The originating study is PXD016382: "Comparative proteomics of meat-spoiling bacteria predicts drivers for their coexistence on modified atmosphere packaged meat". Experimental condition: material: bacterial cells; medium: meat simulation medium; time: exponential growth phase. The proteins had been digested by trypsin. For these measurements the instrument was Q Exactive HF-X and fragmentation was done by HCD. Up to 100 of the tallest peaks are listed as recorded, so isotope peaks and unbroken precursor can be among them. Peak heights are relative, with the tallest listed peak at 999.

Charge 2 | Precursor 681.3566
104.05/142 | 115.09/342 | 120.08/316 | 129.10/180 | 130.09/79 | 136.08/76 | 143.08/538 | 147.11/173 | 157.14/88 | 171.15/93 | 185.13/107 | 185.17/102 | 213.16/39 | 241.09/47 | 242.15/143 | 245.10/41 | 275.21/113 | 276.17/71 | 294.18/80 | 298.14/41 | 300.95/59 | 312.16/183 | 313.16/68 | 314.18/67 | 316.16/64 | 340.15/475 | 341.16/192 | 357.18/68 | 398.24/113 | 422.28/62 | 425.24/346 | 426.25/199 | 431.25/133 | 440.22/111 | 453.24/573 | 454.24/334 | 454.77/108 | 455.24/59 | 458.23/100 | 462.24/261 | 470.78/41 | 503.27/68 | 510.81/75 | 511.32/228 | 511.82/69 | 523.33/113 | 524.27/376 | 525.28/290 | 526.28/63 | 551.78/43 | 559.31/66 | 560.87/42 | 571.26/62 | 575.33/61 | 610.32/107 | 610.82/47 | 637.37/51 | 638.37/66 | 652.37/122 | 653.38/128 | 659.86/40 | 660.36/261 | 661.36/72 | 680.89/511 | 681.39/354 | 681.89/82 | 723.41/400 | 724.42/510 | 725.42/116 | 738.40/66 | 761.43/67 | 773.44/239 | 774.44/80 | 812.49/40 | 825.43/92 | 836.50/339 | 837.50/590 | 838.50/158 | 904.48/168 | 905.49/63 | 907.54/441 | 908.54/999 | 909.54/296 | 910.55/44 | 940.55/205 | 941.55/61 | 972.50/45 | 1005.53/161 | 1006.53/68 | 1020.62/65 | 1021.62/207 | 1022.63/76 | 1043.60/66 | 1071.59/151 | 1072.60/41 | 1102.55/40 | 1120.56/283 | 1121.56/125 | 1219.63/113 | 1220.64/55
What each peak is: 147.11 -> y1 +K, 294.18 -> y2 +F, 431.25 -> y3 +H, 559.31 -> y4 +Q, 660.36 -> y5 +T, 773.44 -> y6 +I, 904.48 -> y7 +M, 1005.53 -> y8 +T, 503.27 -> y8++, 1120.56 -> y9 +D, 1219.63 -> y10 +V, 610.32 -> y10++, 143.08 -> b1 +[Carbamyl]-V, 242.15 -> b2 +V, 357.18 -> b3 +D, 458.23 -> b4 +T, 129.10 -> y1-H2O, 130.09 -> y1-NH3, 276.17 -> y2-H2O, 1102.55 -> y9-H2O, 551.78 -> y9-H2O++, 440.22 -> b4-H2O, 571.26 -> b5-H2O, 115.09 -> a1, 298.14 -> internal VDT-H2O, 316.16 -> internal VDT, 104.05 -> immonium M, 120.08 -> immonium F, 610.82 -> y10++ M+1, 661.36 -> y5 M+1, 774.44 -> y6 M+1, 905.49 -> y7 M+1, 1006.53 -> y8 M+1, 1121.56 -> y9 M+1, 1220.64 -> y10 M+1
Suggested sequence: [Carbamyl]-VVDTMITQHFK
Conf.: 85%
Other contenders: -
Modifications: carbamylation on the N-terminus; Molecular formula: C60H96N16O18S; Theoretical neutral mass: 1360.6809 Da; Cleavages seen: 10 of 10; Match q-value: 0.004; Observed mass: 1360.699 Da